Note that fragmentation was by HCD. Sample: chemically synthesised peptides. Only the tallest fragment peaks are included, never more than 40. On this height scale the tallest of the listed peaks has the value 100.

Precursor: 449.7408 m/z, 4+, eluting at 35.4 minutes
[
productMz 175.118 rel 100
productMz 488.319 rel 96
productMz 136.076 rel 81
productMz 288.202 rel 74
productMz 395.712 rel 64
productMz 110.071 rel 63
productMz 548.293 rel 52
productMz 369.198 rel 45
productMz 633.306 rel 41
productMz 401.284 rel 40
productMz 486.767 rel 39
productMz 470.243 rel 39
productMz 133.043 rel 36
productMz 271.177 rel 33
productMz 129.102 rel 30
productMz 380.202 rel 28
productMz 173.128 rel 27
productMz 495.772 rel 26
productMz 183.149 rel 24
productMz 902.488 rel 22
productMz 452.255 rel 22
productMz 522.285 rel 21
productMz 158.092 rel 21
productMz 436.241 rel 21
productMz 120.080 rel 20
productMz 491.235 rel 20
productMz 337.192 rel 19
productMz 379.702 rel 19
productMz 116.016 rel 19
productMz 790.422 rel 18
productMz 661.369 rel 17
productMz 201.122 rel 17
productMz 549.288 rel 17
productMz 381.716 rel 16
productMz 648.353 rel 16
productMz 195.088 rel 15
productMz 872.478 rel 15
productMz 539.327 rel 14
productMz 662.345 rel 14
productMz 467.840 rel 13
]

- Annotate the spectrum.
  imm H (110.071); imm C(cam) (133.043); y1-NH3 (158.092); internal LS-CO (173.128); y1 (175.118); internal GH (195.088); internal LS (201.122); y2-NH3 (271.177); y2 (288.202); b3-NH3 (337.192); b7++ (395.712); y3 (401.284); b8++ (452.255); b9-H2O++ (486.767); y4 (488.319); b9++ (495.772); b10-H2O++ (522.285); b5 (548.293); y5 (648.353); b6 (661.369); b7 (790.422)

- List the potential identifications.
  {"KPQGHIELSASC(cam)SILR": "99%"}

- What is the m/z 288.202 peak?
  The peak at m/z 288.202 belongs to y2, i.e. the last 2 residues (LR), charge 1+.

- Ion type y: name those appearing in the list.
  y1, y2, y3, y4 and y5.